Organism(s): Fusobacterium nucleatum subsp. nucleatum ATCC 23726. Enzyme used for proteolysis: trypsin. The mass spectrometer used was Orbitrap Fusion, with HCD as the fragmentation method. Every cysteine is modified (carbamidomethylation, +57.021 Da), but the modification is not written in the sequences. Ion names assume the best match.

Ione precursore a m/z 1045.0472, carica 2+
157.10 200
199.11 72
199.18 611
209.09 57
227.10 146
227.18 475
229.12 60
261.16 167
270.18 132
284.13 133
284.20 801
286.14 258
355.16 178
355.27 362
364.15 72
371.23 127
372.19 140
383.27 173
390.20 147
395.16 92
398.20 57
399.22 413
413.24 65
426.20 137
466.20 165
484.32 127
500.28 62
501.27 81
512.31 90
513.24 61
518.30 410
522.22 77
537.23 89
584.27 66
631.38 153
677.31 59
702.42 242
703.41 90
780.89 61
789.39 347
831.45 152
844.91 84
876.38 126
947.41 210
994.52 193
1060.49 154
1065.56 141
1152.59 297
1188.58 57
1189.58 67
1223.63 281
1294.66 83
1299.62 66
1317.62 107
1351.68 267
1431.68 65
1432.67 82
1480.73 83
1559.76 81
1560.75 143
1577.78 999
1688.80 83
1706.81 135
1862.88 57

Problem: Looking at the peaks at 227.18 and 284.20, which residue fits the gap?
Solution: It works out to 57.02, which fits glycine (G) (residue mass 57.02).

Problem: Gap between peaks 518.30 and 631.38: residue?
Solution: Delta = 113.08; match: leucine or isoleucine (L/I) (residue mass 113.08).

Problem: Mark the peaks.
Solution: 261.16 y2 +NK, 390.20 y3 +E, 518.30 y4 +K, 631.38 y5 +I, 702.42 y6 +A, 831.45 y7 +E, 994.52 y8 +Y, 1065.56 y9 +A, 1152.59 y10 +S, 1223.63 y11 +A, 1294.66 y12 +A, 1351.68 y13 +G, 1480.73 y14 +E, 1577.78 y15 +P, 789.39 y15^2+, 1706.81 y16 +E, 227.18 b2 +II, 284.20 b3 +G, 383.27 b4 +V, 512.31 b5 +E, 372.19 y3-H2O, 500.28 y4-H2O, 501.27 y4-NH3, 1559.76 y15-H2O, 1560.75 y15-NH3, 780.89 y15-NH3^2+, 1688.80 y16-H2O, 844.91 y16-H2O^2+, 199.18 a2, 355.27 a4, 484.32 a5, 157.10 GV internal, 199.11 EP-CO internal, 209.09 EP-H2O internal, 227.10 EP internal, 229.12 VE internal, 270.18 IGV internal, 284.13 PEG internal, 286.14 GVE internal, 355.16 PEGA internal, 364.15 AYE internal, 371.23 IKE internal, 399.22 IGVE internal, 426.20 PEGAA internal

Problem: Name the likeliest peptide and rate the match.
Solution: IIGVEPEGAASAYEAIKENK
Probability: 99%

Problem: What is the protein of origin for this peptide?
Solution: threonine ammonia-lyase (ilvA, D5RDB3), residues 198 to 217.

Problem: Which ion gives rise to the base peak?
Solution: You are looking at y15 at m/z 1577.78, which corresponds to the last 15 residues (PEGAASAYEAIKENK), charge 1+.